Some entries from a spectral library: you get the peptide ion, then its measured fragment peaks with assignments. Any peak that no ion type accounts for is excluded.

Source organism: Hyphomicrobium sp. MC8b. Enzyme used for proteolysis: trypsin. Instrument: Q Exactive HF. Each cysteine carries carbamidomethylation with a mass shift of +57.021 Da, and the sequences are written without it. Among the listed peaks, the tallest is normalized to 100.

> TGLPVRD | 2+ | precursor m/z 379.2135
70.066 16 imm(P)
72.081 2 imm(V)
74.061 17 a1
86.097 100 imm(L/I)
112.087 5 imm(R-NH3)
131.082 10 a2
143.118 2 int. GL-CO
159.076 20 b2
169.133 10 int. PV-CO
171.112 1 int. GL
197.128 5 int. PV
243.637 12 y4++
273.119 5 y2-NH3
290.145 5 y2
353.229 5 int. PVR
372.188 1 y3-NH3
389.214 8 y3
469.242 6 y4-NH3
486.266 51 y4
599.353 2 y5
656.373 5 y6
Certainty: 99%

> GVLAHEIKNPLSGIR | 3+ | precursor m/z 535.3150
129.102 100 a2
157.096 5 b2
175.119 28 y1
270.181 7 b3
284.194 8 int. VLA
322.188 8 int. LAH
338.144 9 int. AHE
380.193 5 int. HEI
432.256 23 y4
451.227 7 int. LAHE
632.365 5 y11++
642.398 52 y6
756.429 23 y7
884.531 26 y8
997.610 23 y9
1126.667 27 y10
1263.715 16 y11
Certainty: 99%